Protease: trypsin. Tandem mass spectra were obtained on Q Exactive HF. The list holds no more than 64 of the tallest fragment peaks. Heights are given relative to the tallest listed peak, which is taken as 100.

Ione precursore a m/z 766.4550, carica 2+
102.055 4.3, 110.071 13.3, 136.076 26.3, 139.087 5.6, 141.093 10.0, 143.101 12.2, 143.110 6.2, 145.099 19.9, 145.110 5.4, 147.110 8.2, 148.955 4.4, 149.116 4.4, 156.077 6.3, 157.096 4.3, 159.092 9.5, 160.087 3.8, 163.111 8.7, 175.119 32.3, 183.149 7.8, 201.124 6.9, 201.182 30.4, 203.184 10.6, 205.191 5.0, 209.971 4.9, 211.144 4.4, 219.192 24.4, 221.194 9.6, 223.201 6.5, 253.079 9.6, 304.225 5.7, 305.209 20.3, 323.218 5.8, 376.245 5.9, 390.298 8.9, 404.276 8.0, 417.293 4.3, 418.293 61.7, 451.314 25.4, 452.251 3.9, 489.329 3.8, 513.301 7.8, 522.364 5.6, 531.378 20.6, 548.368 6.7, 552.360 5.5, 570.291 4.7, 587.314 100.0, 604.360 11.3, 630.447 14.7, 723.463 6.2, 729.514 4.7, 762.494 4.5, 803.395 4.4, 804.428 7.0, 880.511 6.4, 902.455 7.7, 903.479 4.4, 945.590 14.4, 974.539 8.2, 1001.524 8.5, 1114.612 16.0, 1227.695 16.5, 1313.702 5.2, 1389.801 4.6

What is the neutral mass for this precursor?
1530.895 Da, the result of (m/z minus 1.00728) times 2.

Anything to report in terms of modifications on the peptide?
Yes, it bears an iTRAQ 8-plex tag on the N-terminus.

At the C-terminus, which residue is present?
It is arginine (R).

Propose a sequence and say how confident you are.
(itraq8)-LLVVTDPISDR
Reliability: 99%

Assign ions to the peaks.
175.119 [y1] | 390.298 [a1] | 418.293 [b1] | 531.378 [b2] | 570.291 [y5-NH3] | 587.314 [y5] | 630.447 [b3] | 729.514 [b4] | 803.395 [y7] | 902.455 [y8] | 945.590 [b6] | 1001.524 [y9] | 1114.612 [y10]

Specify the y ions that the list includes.
y1, y5, y7, y8, y9 and y10.

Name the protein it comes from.
Small ribosomal subunit protein uS2 (A0A345ZA00), residues 121 to 131; number of other genes with the same peptide: 4.

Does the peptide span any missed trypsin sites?
It has none.